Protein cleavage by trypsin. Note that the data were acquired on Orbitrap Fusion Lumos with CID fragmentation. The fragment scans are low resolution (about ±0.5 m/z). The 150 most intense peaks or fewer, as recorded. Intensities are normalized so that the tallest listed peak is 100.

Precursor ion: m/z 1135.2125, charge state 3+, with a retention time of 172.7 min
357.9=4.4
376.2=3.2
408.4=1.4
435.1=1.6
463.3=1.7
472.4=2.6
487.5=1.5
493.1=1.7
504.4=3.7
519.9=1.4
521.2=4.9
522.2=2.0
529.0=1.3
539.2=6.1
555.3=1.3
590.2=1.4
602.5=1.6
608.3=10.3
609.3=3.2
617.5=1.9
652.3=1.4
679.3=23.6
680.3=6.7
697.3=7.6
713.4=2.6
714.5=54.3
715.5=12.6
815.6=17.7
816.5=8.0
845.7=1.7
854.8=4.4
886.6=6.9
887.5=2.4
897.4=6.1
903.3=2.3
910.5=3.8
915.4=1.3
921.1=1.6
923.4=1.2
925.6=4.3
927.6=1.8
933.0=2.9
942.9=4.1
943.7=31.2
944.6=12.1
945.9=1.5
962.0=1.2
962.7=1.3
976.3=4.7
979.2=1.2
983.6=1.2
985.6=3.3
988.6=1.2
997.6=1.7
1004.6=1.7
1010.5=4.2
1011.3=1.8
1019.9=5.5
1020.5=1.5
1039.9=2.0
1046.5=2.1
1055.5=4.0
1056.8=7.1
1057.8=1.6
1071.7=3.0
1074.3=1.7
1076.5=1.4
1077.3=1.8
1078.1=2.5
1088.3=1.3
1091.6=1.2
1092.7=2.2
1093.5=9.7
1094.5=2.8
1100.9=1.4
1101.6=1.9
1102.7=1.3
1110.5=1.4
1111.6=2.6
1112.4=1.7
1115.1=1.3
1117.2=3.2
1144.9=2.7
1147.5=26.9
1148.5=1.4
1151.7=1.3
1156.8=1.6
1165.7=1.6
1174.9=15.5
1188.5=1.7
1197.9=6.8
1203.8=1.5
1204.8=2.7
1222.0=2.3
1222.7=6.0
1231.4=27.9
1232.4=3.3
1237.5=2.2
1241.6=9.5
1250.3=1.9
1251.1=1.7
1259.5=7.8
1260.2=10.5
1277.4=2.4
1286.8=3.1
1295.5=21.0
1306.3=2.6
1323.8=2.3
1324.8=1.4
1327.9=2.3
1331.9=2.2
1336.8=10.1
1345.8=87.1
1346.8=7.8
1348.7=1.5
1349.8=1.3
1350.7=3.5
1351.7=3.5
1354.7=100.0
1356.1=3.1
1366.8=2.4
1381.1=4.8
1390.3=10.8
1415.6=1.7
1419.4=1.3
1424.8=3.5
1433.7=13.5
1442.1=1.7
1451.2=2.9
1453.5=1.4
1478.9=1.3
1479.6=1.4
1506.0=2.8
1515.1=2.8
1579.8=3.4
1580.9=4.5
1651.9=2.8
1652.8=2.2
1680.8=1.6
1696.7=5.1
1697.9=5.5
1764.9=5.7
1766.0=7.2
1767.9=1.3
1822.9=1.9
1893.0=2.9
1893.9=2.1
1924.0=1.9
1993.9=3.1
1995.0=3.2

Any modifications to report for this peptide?
Yes - acetylation on the N-terminus and a TMT 6/10/11-plex tag on K29.

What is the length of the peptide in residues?
Peptide length = 29 residues.

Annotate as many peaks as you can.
[(357.9, "y4^2"), (472.4, "y7^2"), (504.4, "y2"), (521.2, "b4-H2O"), (522.2, "b4-H2O iso1"), (539.2, "b4"), (608.3, "b5-H2O"), (609.3, "b5-H2O iso1"), (679.3, "b6-H2O"), (680.3, "b6-H2O iso1"), (697.3, "b6"), (714.5, "y4"), (715.5, "y4 iso1"), (815.6, "y5"), (816.5, "y5 iso1"), (886.6, "y6"), (887.5, "y6 iso1"), (925.6, "y7-H2O"), (943.7, "y7"), (944.6, "y7 iso1"), (976.3, "y15^2"), (1056.8, "y8"), (1057.8, "y8 iso1"), (1093.5, "b10-H2O"), (1094.5, "b10-H2O iso1"), (1111.6, "b10"), (1112.4, "b10 iso1"), (1147.5, "y19^2"), (1174.9, "b21^2"), (1197.9, "y20^2"), (1231.4, "b22^2"), (1241.6, "y21^2"), (1295.5, "b12"), (1336.8, "b25-H2O^2"), (1345.8, "b25^2"), (1354.7, "y23^2"), (1366.8, "y10"), (1433.7, "y25^2"), (1696.7, "b16"), (1697.9, "b16 iso1")]

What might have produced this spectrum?
(ac)-MDSYSAPESTPSASSRPEDYFIGATPLQK(tmt), probability 99%

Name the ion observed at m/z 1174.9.
The peak at m/z 1174.9 comes from b21^2, that is, the first 21 residues (MDSYSAPESTPSASSRPEDYF), charge 2+.

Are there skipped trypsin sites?
No, none.